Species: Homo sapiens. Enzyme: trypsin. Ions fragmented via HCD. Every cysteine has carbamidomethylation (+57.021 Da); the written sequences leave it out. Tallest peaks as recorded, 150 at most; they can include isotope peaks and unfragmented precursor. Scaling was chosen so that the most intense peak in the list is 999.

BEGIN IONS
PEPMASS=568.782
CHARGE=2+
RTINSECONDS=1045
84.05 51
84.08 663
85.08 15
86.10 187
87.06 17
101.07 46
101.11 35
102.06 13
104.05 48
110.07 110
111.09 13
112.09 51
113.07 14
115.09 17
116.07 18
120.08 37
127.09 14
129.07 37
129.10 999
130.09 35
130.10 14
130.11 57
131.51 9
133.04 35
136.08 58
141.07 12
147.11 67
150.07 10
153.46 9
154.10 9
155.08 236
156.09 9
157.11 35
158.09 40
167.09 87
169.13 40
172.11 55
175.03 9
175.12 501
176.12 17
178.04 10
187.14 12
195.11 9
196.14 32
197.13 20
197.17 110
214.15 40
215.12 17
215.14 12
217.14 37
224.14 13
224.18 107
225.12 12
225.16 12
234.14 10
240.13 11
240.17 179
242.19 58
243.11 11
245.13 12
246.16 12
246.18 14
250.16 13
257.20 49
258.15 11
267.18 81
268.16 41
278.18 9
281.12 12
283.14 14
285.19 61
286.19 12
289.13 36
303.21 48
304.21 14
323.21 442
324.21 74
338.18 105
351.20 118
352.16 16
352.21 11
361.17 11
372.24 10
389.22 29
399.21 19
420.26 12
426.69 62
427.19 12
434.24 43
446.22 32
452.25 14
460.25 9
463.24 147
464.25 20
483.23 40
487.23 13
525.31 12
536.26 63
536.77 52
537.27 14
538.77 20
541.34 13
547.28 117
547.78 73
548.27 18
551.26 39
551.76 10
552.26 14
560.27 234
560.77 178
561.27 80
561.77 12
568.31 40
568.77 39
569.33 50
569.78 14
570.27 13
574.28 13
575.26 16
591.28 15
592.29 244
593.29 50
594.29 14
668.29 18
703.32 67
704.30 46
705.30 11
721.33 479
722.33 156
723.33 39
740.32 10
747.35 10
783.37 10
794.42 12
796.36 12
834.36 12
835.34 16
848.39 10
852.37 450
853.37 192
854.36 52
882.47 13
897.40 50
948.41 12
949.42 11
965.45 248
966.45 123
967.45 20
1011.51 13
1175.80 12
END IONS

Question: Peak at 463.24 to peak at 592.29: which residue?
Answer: The distance between the peaks is 129.05, which fits the residue mass of glutamate (E), 129.04.

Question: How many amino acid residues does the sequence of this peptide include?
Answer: It has 8 residues.

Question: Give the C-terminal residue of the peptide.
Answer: Arginine [R].

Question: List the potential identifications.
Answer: {"[Carbamyl]-KLMEECKR": 0.99}

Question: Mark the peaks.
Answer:
m/z 84.05: imm(E-H2O)
m/z 84.08: imm(K-NH3)
m/z 85.08: imm(K-NH3) M+1
m/z 86.10: imm(L/I)
m/z 101.11: imm(K)
m/z 102.06: imm(E)
m/z 104.05: imm(M)
m/z 112.09: imm(R-NH3)
m/z 133.04: imm(C(cam))
m/z 157.11: y1-H2O
m/z 158.09: y1-NH3
m/z 172.11: b1
m/z 175.12: y1
m/z 176.12: y1 M+1
m/z 217.14: int LM-CO
m/z 245.13: int LM
m/z 257.20: a2
m/z 267.18: b2-H2O
m/z 268.16: b2-NH3
m/z 285.19: b2
m/z 286.19: y2-NH3
m/z 289.13: int CK
m/z 303.21: y2
m/z 304.21: y2 M+1
m/z 352.16: y5-H2O++
m/z 361.17: y5++
m/z 399.21: b3-NH3
m/z 426.69: y6++
m/z 427.19: y6++ M+1
m/z 446.22: y3-NH3
m/z 463.24: y3
m/z 464.25: y3 M+1
m/z 483.23: y7++
m/z 560.27: precursor-NH3++
m/z 560.77: precursor-NH3++ M+1
m/z 561.27: precursor-NH3++ M+2
m/z 561.77: precursor-NH3++ M+3
m/z 574.28: y4-H2O
m/z 575.26: y4-NH3
m/z 592.29: y4
m/z 593.29: y4 M+1
m/z 594.29: y4 M+2
m/z 703.32: y5-H2O
m/z 704.30: y5-NH3
m/z 721.33: y5
m/z 722.33: y5 M+1
m/z 835.34: y6-NH3
m/z 852.37: y6
m/z 853.37: y6 M+1
m/z 965.45: y7
m/z 966.45: y7 M+1

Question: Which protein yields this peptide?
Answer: Vesicle-associated membrane protein-associated protein A (VAPA, Q9P0L0), residues 174 to 181.

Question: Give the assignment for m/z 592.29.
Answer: That peak, m/z 592.29, is y4: the last 4 residues (ECKR), charge 1+.

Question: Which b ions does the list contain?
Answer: b1 and b2.